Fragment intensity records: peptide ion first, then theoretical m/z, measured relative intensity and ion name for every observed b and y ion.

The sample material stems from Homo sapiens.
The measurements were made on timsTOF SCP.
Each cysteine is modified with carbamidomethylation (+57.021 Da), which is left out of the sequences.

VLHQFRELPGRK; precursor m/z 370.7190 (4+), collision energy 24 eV
(360.24 56) (y3); (457.29 83) (y4); (501.80 100) (y8^2+); (565.83 87) (y9^2+); (570.37 51) (y5); (634.35 94) (y10^2+)
(699.41 73) (y6)

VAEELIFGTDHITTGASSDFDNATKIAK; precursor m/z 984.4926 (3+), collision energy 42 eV
(300.16 82) (b3); (331.23 75) (y3); (429.20 67) (b4); (504.28 47) (y9^2+); (542.28 59) (b5); (631.41 58) (y6)
(655.37 73) (b6); (712.85 10) (y14^2+); (745.46 41) (y7); (792.90 100) (b15^2+); (860.48 56) (y8); (1075.53 70) (b10)

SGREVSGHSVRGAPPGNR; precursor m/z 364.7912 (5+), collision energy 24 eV
(346.18 32) (y3); (405.70 100) (b8^2+); (430.20 51) (b4); (443.24 80) (y4); (505.78 85) (y10^2+); (540.29 70) (y5)
(576.80 71) (b11^2+); (616.30 66) (b6); (673.33 30) (b7)

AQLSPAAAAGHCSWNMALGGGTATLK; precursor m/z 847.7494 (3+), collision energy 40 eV
(200.10 55) (b2); (260.20 55) (y2); (313.19 66) (b3); (361.24 100) (y3); (400.22 60) (b4); (432.28 42) (y4)
(533.33 20) (y5); (590.35 25) (y6); (611.79 54) (b13^2+); (639.35 46) (b7); (647.37 50) (y7); (704.39 47) (y8)
(710.38 60) (b8); (761.85 70) (b15^2+); (817.48 91) (y9); (838.44 62) (b10); (888.51 35) (y10); (916.43 30) (y18^2+)
(1019.56 28) (y11); (1022.99 77) (y21^2+); (1071.51 63) (y22^2+); (1115.03 41) (y23^2+)

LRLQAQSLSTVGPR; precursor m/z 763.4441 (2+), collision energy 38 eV
(272.17 26) (y2); (329.19 90) (y3); (383.28 100) (b3); (428.26 51) (y4); (511.34 57) (b4); (529.31 58) (y5)
(616.34 73) (y6); (710.43 35) (b6); (797.46 26) (b7); (816.46 73) (y8); (944.52 30) (y9); (1015.55 63) (y10)
(1098.63 86) (b10)

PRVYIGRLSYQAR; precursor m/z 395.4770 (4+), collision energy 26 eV
(246.16 39) (y2); (254.16 80) (b2); (353.23 32) (b3); (374.21 60) (y3); (421.75 38) (b7^2+); (447.25 59) (y7^2+)
(475.76 70) (y8^2+); (478.30 27) (b8^2+); (516.29 100) (b4); (521.81 32) (b9^2+); (532.30 31) (y9^2+); (537.28 66) (y4)
(603.34 27) (b10^2+); (613.84 41) (y10^2+); (624.31 63) (y5); (629.38 28) (b5); (686.40 19) (b6); (737.39 32) (y6)
(1042.62 16) (b9)

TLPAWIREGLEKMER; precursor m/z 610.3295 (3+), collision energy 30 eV
(215.14 28) (b2); (431.73 27) (y7^2+); (435.20 31) (y3); (563.30 37) (y4); (574.30 32) (y9^2+); (630.84 41) (y10^2+)
(692.34 26) (y5); (723.88 70) (y11^2+); (759.40 32) (y12^2+); (805.42 27) (y6); (807.92 100) (y13^2+); (991.49 11) (y8)
(1147.59 21) (y9)

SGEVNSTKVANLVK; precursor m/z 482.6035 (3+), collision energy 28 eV
(246.18 45) (y2); (274.10 77) (b3); (359.27 33) (y3); (386.26 100) (y7^2+); (473.31 70) (y4); (480.30 49) (y9^2+)
(487.21 44) (b5); (487.25 49) (b10^2+); (537.32 77) (y10^2+); (544.35 67) (y5); (574.25 23) (b6); (586.85 51) (y11^2+)
(643.41 75) (y6); (651.37 41) (y12^2+); (679.89 53) (y13^2+); (771.51 36) (y7); (803.39 30) (b8); (872.56 7) (y8)
(902.46 29) (b9); (1073.63 58) (y10); (1087.54 17) (b11)

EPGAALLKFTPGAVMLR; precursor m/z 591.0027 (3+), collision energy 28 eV
(372.22 100) (y7^2+); (419.24 57) (y3); (422.74 49) (y8^2+); (426.20 42) (b5); (514.79 40) (b10^2+); (518.31 31) (y4)
(539.28 39) (b6); (560.32 34) (y10^2+); (589.35 55) (y5); (616.86 26) (y11^2+); (646.37 24) (y6); (652.37 6) (b7)
(673.40 66) (y12^2+); (708.92 33) (y13^2+); (743.42 66) (y7); (744.44 57) (y14^2+); (772.95 60) (y15^2+); (780.46 44) (b8)
(844.47 24) (y8); (991.54 38) (y9)

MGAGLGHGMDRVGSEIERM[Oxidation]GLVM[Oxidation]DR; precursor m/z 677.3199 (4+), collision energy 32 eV
(260.11 75) (b3); (317.13 100) (b4); (325.17 36) (y5^2+); (427.20 24) (y7^2+); (430.21 52) (b5); (487.23 52) (b6)
(505.25 70) (y8^2+); (536.25 23) (y4); (542.24 44) (b11^2+); (624.29 70) (b7); (626.31 73) (y10^2+); (706.36 38) (y6)
(728.33 44) (b15^2+); (734.35 59) (y12^2+); (812.40 20) (y14^2+); (1195.57 38) (y21^2+); (1251.62 42) (y10)

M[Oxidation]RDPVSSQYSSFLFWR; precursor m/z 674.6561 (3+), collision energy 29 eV
(419.17 100) (b3); (508.27 62) (y3); (615.29 62) (b5); (621.35 18) (y4); (789.36 35) (b7); (1105.55 17) (y8)

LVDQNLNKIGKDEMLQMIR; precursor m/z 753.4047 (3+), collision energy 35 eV
(210.13 56) (y3^2+); (213.16 50) (b2); (288.20 40) (y2); (328.19 46) (b3); (419.24 35) (y3); (456.25 36) (b4)
(463.26 79) (b8^2+); (547.30 92) (y4); (548.31 37) (b10^2+); (570.29 58) (b5); (582.30 50) (y9^2+); (610.81 100) (y10^2+)
(612.36 34) (b11^2+); (660.39 59) (y5); (667.35 58) (y11^2+); (669.87 68) (b12^2+); (683.37 48) (b6); (731.40 49) (y12^2+)
(734.39 28) (b13^2+); (788.42 26) (y13^2+); (791.43 47) (y6); (844.96 53) (y14^2+); (901.98 55) (y15^2+); (920.47 39) (y7)
(920.49 53) (b16^2+); (925.51 30) (b8); (966.01 30) (y16^2+); (1023.53 40) (y17^2+); (1035.50 17) (y8); (1038.59 29) (b9)
(1073.06 36) (y18^2+); (1220.61 29) (y10)

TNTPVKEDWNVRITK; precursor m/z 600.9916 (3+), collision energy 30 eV
(216.10 100) (b2); (248.16 19) (y2); (317.15 67) (b3); (361.24 41) (y3); (414.20 55) (b4); (458.77 85) (y7^2+)
(513.27 74) (b5); (517.35 63) (y4); (580.81 63) (y9^2+); (616.41 38) (y5); (644.85 61) (y10^2+); (694.39 41) (y11^2+)
(720.87 40) (b12^2+); (730.46 34) (y6); (742.91 61) (y12^2+); (770.40 24) (b7); (777.41 59) (b13^2+); (793.44 31) (y13^2+)
(827.93 66) (b14^2+); (850.46 73) (y14^2+); (885.43 10) (b8); (1031.56 43) (y8); (1071.51 48) (b9)